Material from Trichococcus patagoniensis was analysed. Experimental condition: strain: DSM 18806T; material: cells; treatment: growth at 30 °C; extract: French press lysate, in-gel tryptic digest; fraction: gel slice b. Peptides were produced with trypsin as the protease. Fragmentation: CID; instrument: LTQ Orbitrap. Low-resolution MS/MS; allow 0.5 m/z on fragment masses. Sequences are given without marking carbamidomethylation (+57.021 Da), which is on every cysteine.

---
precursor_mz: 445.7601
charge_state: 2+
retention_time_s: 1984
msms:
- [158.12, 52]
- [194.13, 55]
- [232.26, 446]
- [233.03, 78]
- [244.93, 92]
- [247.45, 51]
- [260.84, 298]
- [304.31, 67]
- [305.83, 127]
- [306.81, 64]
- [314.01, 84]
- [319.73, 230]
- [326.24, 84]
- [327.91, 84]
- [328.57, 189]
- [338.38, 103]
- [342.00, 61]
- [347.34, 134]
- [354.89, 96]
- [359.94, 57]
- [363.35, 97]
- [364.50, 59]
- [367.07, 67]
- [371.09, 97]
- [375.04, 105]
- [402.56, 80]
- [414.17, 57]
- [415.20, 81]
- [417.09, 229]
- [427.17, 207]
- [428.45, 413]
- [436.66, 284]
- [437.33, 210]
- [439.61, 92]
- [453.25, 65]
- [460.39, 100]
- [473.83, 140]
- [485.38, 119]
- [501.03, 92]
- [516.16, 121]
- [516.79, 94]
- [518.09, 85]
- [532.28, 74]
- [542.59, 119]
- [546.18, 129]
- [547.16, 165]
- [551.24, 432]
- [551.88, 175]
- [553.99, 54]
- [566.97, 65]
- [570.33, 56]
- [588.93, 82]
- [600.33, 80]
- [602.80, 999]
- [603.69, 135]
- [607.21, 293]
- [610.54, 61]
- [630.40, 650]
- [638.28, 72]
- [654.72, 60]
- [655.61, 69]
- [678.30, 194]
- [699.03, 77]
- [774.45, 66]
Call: LFNVLER
Certainty: 85%
Alternative assignments: something else - 15%
Matched intensity: 18%
Taxon: Trichococcus patagoniensis
Precursor neutral mass: 889.506 Da
Labelled peaks: 260.84 [b2], 375.04 [b3], 417.09 [y3], 436.66 [parent-H2O^2], 516.16 [y4], 570.33 [b5-NH3], 630.40 [y5]